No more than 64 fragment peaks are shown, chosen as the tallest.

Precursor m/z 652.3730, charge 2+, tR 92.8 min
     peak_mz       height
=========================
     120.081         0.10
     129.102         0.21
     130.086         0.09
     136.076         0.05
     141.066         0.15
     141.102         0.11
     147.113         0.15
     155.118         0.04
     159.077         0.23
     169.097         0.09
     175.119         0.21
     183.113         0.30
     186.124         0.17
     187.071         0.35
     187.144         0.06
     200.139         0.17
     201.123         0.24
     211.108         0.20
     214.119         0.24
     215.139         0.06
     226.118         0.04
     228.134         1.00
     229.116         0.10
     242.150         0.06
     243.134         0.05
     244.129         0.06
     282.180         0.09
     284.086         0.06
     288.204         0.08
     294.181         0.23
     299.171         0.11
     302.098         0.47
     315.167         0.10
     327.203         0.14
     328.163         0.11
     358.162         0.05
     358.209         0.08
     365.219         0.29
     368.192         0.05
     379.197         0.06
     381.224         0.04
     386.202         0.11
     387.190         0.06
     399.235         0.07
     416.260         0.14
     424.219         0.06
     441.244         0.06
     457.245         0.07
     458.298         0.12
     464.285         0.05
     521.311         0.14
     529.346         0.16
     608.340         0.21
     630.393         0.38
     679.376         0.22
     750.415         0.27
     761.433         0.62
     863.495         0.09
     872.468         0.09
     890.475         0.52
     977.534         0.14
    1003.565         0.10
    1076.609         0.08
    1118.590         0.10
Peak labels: 147.113 = y_1 | 294.181 = y_2 | 365.219 = y_3 | 464.285 = y_4 | 521.311 = y_5 | 608.340 = y_6 | 679.376 = y_7 | 750.415 = y_8 | 863.495 = y_9 | 977.534 = y_10 | 1076.609 = y_11 | 228.134 = b_2 | 327.203 = b_3 | 441.244 = b_4 | 129.102 = y_1-H2O | 130.086 = y_1-NH3 | 211.108 = b_2-NH3 | 424.219 = b_4-NH3 | 200.139 = a_2 | 226.118 = internal SGV-H2O | 244.129 = internal SGV | 299.171 = internal NLA | 315.167 = internal ASGV | 328.163 = internal NVN | 120.081 = imm(F)
Sequence: INVNLAASGVAFK
Assignment confidence: 0.99
PTMs: none
Formula: C59H98N16O17
Monoisotopic mass: 1302.7296 Da
Precursor mass error: +1.4 ppm
Explained intensity: 42%
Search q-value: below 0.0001
Protein match: DNA polymerase III, theta subunit (holE2, B4EYB6)
Residues: 16-28
Measured neutral mass: 1302.731 Da
Order not fixed by the main ion series: I1-N2
Likely co-fragmented peptide: GEDLEMTIQLR (2+), giving 175.119 = y_1 | 187.071 = b_2 | 288.204 = y_2 | 302.098 = b_3 | 416.260 = y_3 | 529.346 = y_4 | 630.393 = y_5 | 761.433 = y_6 | 890.475 = y_7 | 1003.565 = y_8 | 1118.590 = y_9

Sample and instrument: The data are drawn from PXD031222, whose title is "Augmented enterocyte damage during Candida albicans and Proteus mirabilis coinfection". The study covers Candida albicans and Proteus mirabilis HI4320. Sample details: strain: HI4320; medium: KBM cell culture medium; treatment: none (unconditioned medium); time: 5 h. Protein digestion was performed with trypsin. Recorded on Q Exactive HF.